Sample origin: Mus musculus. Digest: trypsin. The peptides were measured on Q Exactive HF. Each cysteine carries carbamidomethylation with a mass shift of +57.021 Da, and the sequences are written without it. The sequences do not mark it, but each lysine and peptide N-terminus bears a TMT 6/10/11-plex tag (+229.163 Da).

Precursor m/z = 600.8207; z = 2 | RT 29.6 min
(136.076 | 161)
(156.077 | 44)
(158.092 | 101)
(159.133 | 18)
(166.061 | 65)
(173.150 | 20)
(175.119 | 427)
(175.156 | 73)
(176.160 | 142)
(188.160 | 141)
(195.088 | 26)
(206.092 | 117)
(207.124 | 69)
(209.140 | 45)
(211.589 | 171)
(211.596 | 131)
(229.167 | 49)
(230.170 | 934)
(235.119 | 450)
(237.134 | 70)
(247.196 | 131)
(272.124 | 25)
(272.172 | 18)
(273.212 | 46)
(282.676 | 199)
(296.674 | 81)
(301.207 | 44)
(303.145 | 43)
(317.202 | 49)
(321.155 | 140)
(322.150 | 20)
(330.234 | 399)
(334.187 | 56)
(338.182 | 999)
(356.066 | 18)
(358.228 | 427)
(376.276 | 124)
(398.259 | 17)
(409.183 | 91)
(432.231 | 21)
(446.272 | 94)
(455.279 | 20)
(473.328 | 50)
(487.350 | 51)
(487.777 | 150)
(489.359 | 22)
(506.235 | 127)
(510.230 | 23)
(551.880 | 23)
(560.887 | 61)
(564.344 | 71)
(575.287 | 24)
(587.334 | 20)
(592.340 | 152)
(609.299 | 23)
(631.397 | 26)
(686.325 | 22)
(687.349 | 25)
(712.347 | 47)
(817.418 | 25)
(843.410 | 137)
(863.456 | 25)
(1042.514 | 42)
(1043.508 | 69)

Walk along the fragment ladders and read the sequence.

Precursor (2+) at m/z 600.8207: neutral mass 1199.627 Da.

Starting from water plus a proton (19.018), the y series reads from the C-terminus:
y1 175.119: +156.101 = R
y2 338.182: +163.063 = Y
y4 510.230: +172.048 = perhaps D + G (order unknown)
y5 609.299: +99.069 = V
y7 843.410: +234.111 = perhaps A + Y, or F + S, or H + P (order unknown)
From the end of the y ladder to the whole peptide (MH+): 357.22 = Q with the terminal +229.16

For the b series, read from the N-terminus and start from a proton (1.007):
b1 358.228: +357.221 = Q with the terminal +229.16
b2 455.279: +97.051 = P
b3 592.340: +137.061 = H
b? 863.456: +271.116 = perhaps D + R (order unknown)
Delta (MH+ - H2O - last b): 319.17 = perhaps R + Y (order unknown)

Sequence with mass gaps: QPHV<gap 172.048>YR.

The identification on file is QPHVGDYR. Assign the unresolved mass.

GD weighs 172.048, for the gap of 172.048.
Total: 1199.625 Da calculated, 1199.627 Da from the precursor.

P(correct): 0.99
What each peak is:
175.119: y1
338.182: y2
510.230: y4
609.299: y5
843.410: y7
358.228: b1
455.279: b2
592.340: b3
863.456: b6
432.231: b6^2
158.092: y1-NH3
321.155: y2-NH3
330.234: a1
564.344: a3
207.124: int. PH-CO
209.140: int. HV-CO
235.119: int. PH
237.134: int. HV
272.124: int. VGD
334.187: int. PHV
409.183: int. HVGD
506.235: int. PHVGD
136.076: immonium Y
230.170: tag ion